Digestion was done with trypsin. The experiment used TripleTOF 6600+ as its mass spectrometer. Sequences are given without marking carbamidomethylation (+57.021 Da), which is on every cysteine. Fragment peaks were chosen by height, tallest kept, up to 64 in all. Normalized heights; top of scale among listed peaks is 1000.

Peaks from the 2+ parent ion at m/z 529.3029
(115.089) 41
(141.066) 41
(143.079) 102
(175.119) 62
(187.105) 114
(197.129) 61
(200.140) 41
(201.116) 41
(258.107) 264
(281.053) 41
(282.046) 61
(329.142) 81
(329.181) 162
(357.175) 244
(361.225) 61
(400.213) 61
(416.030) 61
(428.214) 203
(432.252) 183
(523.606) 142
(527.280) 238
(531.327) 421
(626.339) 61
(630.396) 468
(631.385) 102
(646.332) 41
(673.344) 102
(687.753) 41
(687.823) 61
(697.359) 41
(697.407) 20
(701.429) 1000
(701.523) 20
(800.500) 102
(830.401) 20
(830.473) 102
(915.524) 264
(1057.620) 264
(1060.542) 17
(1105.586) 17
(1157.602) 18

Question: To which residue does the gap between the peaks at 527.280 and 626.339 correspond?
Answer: They sit 99.059 apart, and that matches valine (V) (residue mass 99.068).

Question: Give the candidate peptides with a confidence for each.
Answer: AADVAVVASVR
ID confidence: very strong, 99%

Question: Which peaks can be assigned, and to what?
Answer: 143.079 [b2+], 175.119 [y1+], 258.107 [b3+], 329.181 [a4+], 357.175 [b4+], 361.225 [y3+], 428.214 [b5+], 432.252 [y4+], 527.280 [b6+], 531.327 [y5+], 626.339 [b7+], 630.396 [y6+], 701.429 [y7+], 800.500 [y8+], 915.524 [y9+]

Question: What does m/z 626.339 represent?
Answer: The peak at m/z 626.339 is b7+: the first 7 residues (AADVAVV), charge 1+.

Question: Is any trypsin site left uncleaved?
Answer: Zero missed sites.

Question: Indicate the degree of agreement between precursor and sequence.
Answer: Taking 529.3037 as the calculated m/z, the error equals -1.4 ppm.